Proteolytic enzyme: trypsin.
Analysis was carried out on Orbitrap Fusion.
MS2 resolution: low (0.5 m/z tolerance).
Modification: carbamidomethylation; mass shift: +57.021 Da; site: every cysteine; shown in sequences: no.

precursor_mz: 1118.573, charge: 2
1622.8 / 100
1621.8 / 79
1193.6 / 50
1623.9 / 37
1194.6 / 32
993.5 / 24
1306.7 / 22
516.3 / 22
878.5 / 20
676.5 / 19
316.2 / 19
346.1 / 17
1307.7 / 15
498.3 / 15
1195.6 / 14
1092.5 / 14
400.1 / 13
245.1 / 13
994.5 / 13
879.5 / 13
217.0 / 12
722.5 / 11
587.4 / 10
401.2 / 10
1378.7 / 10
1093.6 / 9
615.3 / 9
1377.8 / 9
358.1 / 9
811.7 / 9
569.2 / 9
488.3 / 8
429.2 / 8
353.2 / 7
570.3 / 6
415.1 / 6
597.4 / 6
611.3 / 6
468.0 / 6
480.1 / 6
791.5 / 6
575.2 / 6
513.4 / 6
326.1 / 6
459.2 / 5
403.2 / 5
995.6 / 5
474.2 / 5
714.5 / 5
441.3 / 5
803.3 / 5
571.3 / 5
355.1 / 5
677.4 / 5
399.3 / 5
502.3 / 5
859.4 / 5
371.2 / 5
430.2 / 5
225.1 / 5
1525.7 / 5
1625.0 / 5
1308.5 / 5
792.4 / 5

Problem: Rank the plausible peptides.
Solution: TDELGVPFAITVDSDTSVTIR - very strong

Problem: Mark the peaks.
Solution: b2 217.0, b3 346.1, y3-H2O 371.2, b4-H2O 441.3, b4 459.2, y4 488.3, b5-H2O 498.3, b5 516.3, y5 575.2, a6 587.4, b6 615.3, y6 676.5, y6 M+1 677.4, y7 791.5, y15++ 811.7, b8 859.4, y8 878.5, y8 M+1 879.5, y9 993.5, y9 M+1 994.5, y10 1092.5, y10 M+1 1093.6, y11 1193.6, y11 M+1 1194.6, y12 1306.7, y12 M+1 1307.7, y13 1377.8, y13 M+1 1378.7, y15 1621.8

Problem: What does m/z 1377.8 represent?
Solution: The signal at m/z 1377.8 corresponds to y13, namely the last 13 residues (AITVDSDTSVTIR), charge 1+.